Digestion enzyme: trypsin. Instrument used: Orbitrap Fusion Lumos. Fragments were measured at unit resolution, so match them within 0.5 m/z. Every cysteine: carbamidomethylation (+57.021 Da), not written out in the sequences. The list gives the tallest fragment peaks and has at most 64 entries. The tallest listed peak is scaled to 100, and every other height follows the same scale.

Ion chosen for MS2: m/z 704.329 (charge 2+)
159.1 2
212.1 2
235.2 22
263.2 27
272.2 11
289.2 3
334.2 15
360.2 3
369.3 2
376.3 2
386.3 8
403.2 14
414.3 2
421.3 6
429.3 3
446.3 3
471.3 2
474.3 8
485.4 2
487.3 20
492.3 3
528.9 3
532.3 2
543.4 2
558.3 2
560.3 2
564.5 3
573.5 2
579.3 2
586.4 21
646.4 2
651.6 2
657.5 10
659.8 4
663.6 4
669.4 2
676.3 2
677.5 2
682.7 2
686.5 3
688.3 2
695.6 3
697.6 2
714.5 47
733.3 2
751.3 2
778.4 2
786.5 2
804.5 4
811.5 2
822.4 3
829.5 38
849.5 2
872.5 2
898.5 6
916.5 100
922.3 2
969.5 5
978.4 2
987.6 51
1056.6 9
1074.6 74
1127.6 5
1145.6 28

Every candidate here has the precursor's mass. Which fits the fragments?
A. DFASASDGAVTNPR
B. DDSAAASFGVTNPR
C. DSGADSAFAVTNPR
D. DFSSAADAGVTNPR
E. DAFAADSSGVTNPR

It is A, DFASASDGAVTNPR. Totals of matched b and y ions: 20 for A, 7 for B, 11 for C, 12 for D and 8 for E.

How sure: confident, 99%
Peaks accounted for: 235.2 (a2); 263.2 (b2); 272.2 (y2); 334.2 (b3); 386.3 (y3); 403.2 (b4-18); 421.3 (b4); 474.3 (b5-18); 487.3 (y4); 492.3 (b5); 579.3 (b6); 586.4 (y5); 657.5 (y6); 676.3 (b7-18); 714.5 (y7); 733.3 (b8-18); 751.3 (b8); 804.5 (b9-18); 811.5 (y8-18); 822.4 (b9); 829.5 (y8); 898.5 (y9-18); 916.5 (y9); 969.5 (y10-18); 987.6 (y10); 1056.6 (y11-18); 1074.6 (y11); 1127.6 (y12-18); 1145.6 (y12)